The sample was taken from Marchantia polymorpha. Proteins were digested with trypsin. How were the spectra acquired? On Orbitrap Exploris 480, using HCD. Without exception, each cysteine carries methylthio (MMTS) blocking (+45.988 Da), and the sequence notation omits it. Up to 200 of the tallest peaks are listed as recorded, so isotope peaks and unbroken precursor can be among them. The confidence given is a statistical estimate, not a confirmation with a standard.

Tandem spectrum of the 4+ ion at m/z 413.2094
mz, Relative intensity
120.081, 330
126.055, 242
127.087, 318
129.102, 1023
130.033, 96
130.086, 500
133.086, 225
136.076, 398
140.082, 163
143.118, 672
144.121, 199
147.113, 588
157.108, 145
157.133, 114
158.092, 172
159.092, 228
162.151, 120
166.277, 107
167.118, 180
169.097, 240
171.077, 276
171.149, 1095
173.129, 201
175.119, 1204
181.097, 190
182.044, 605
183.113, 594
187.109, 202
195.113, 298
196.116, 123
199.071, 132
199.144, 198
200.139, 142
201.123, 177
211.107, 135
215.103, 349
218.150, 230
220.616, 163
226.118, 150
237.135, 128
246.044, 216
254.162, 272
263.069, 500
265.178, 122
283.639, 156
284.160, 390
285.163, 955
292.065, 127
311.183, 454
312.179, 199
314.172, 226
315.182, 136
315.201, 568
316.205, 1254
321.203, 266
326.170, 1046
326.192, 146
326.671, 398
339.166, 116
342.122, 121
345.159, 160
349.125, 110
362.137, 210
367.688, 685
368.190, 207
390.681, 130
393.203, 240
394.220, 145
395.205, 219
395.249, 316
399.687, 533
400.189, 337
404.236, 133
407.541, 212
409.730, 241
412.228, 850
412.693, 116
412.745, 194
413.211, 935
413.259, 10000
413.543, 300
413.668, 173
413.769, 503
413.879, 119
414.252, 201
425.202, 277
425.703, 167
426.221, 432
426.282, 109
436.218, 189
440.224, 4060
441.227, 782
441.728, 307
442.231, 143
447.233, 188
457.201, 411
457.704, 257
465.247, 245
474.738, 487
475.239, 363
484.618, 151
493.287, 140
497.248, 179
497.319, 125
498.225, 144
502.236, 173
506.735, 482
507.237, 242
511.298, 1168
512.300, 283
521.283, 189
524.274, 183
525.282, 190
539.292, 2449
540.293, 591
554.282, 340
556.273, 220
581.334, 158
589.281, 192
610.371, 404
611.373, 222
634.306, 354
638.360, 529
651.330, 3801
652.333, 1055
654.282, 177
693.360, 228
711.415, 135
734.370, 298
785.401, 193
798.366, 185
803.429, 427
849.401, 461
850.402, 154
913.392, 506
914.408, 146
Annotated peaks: 175.12 y1 +R, 312.18 y2 +H, 426.22 y3 +N, 554.28 y4 +Q, 651.33 y5 +P, 326.17 y5²⁺, 798.37 y6 +M(+15.99), 399.69 y6²⁺, 913.39 y7 +D, 457.20 y7²⁺, 506.74 y8²⁺ +V, 556.27 y9²⁺ +V, 254.16 b2 +RP, 311.18 b3 +G, 440.22 b4 +E, 220.62 b4²⁺, 539.29 b5 +V, 638.36 b6 +V, 157.11 y1-H2O, 158.09 y1-NH3, 634.31 y5-NH3, 734.37 y6-CH4SO, 367.69 y6-CH4SO²⁺, 849.40 y7-CH4SO, 425.20 y7-CH4SO²⁺, 474.74 y8-CH4SO²⁺, 498.23 y8-NH3²⁺, 524.27 y9-CH4SO²⁺, 237.14 b2-NH3, 521.28 b5-H2O, 412.23 a4, 511.30 a5, 610.37 a6, 413.21 precursor⁴⁺, 171.15 VV-CO internal, 187.11 VD-CO internal, 199.14 VV internal, 215.10 VD internal, 226.12 PQ internal, 263.07 DM(+15.99) internal, 314.17 VVD internal, 362.14 VDM(+15.99) internal, 326.67 y5²⁺ iso1, 368.19 y6-CH4SO²⁺ iso1, 400.19 y6²⁺ iso1, 425.70 y7-CH4SO²⁺ iso1, 441.23 b4 iso1, 442.23 b4 iso2, 457.70 y7²⁺ iso1, 475.24 y8-CH4SO²⁺ iso1, 507.24 y8²⁺ iso1, 512.30 a5 iso1, 540.29 b5 iso1, 611.37 a6 iso1, 652.33 y5 iso1, 850.40 y7-CH4SO iso1
Candidates, best first: {"RPGEVVVDM(+15.99)PQNHR": "99%"}
PTMs: oxidation on M9
Elemental formula: C68H112N24O22S
Monoisotopic mass: 1648.8104 Da
Cleavages seen: 12 of 13
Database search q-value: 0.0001
Source protein: Mechanosensitive ion channel MscS domain-containing protein (AXG93_1774s1370, A0A176W1U8)
Position in protein: 334-347
Species: Marchantia polymorpha
Neutral mass: 1648.808 Da
Residues the ladder does not order: R1-P2